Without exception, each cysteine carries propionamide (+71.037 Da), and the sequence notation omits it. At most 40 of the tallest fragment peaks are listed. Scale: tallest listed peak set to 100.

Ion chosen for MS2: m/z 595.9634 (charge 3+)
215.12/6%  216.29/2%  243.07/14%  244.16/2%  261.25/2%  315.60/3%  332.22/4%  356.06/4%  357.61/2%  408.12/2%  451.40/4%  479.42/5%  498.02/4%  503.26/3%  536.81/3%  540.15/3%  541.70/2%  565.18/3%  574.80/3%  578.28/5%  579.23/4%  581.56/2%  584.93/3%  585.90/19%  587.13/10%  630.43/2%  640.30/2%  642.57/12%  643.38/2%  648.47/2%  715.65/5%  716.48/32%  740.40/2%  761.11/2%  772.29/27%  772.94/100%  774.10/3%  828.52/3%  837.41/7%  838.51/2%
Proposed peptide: LELFLPEEYPM[Oxidation]AAPK with a sodium ion in place of a proton (+21.982 Da) (unlocalised)
P(correct): 0.90
Neutral mass: 1784.868 Da
Fragment assignments:
y10++	585.90
y11++	642.57
b2	243.07
b3	356.06
b4	503.26
a2	215.12
y13++ or b13++	772.29

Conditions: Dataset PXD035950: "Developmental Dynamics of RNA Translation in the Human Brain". Species of origin: Homo sapiens. Conditions of this sample: material: neurons. Protease used: trypsin. MS instrument: LTQ Orbitrap Velos | fragmentation: CID. The fragment scans are low resolution (about ±0.5 m/z).